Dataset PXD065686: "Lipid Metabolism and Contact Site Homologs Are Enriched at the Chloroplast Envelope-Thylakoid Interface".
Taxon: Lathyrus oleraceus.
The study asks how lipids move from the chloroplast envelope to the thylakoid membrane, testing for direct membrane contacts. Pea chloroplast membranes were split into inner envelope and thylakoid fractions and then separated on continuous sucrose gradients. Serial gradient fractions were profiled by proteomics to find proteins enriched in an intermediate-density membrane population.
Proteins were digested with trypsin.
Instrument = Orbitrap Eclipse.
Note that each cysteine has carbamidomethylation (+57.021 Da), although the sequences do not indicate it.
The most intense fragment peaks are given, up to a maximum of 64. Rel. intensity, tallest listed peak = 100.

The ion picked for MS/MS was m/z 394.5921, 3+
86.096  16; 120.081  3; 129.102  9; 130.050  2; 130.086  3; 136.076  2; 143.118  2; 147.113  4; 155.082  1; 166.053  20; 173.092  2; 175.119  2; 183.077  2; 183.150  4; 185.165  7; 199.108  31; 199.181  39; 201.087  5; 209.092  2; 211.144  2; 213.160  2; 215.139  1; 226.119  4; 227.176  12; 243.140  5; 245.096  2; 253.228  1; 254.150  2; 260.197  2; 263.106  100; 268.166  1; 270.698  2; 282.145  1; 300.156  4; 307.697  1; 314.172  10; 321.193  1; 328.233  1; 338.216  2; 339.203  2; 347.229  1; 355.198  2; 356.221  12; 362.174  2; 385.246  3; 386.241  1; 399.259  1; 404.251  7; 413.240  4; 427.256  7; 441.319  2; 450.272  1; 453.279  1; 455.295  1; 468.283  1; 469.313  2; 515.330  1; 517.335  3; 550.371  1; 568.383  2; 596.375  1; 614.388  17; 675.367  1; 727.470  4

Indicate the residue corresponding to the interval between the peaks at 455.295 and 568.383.
The residue matching the gap of 113.088 is leucine or isoleucine (L/I), residue mass 113.084.

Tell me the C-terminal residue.
K, lysine.

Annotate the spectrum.
y1 +K: 147.113
y2 +L: 260.197
y3 +S: 347.229
y4 +G: 404.251
y5 +I: 517.335
y6 +P: 614.388
y6++: 307.697
y7 +I: 727.470
b2 +VL: 213.160
b4 +NK: 455.295
b5 +I: 568.383
y1-H2O: 129.102
y1-NH3: 130.086
y4-H2O: 386.241
y6-H2O: 596.375
b5-H2O: 550.371
b9-NH3++: 453.279
a2: 185.165
imm. L/I: 86.096

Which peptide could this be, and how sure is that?
VLNKIPIGSLK
Certainty: very high, 99%

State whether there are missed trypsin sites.
missed=1; after K4.